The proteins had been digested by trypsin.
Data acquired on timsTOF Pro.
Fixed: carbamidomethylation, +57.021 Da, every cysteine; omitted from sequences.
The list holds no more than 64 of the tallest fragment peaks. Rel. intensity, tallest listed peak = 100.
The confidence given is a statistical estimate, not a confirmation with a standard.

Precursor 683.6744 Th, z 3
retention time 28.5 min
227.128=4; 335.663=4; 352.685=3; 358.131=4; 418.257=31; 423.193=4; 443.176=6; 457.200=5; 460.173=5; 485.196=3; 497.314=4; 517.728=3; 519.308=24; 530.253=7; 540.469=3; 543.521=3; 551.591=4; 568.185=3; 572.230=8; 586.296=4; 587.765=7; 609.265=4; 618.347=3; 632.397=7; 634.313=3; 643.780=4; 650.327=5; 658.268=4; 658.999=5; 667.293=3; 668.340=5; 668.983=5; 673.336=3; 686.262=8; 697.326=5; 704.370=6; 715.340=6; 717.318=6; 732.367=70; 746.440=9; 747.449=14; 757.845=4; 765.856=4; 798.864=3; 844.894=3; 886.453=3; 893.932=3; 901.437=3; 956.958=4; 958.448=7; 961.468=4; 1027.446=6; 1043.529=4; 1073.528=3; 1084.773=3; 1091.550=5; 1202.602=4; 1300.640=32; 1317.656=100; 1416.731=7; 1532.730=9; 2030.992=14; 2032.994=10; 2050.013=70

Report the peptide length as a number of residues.
Residue count: 18.

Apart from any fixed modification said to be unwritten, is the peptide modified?
None.

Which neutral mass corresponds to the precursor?
It is 2048.001 Da, since (m/z − 1.00728) × 3 gives that value.

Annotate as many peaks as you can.
y5 519.31
y6 +I 632.40
y7 +N 746.44
y10 +TDE 1091.55
y12 +PE 1317.66
y13 +V 1416.73
b6 732.37
b8 +PE 958.45
b9++ +T 530.25
b10++ +D 587.77
b13++ +ENI 765.86
b15++ +TG 844.89
b16++ +L 901.44
y10-H2O 1073.53
y11-H2O 1202.60
y12-NH3 1300.64
y12-H2O++ 650.33
b6-NH3 715.34
b11-NH3++ 643.78
a6 704.37
int(PETD) 443.18
int(QDNV) 457.20
int(PETDEN) 686.26

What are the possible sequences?
FKQDNVPETDENITGLTK 99%

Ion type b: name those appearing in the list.
b6, b8, b9, b10, b13, b15 and b16.

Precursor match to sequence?
The error is -2.4 ppm relative to the theoretical m/z of 683.6760.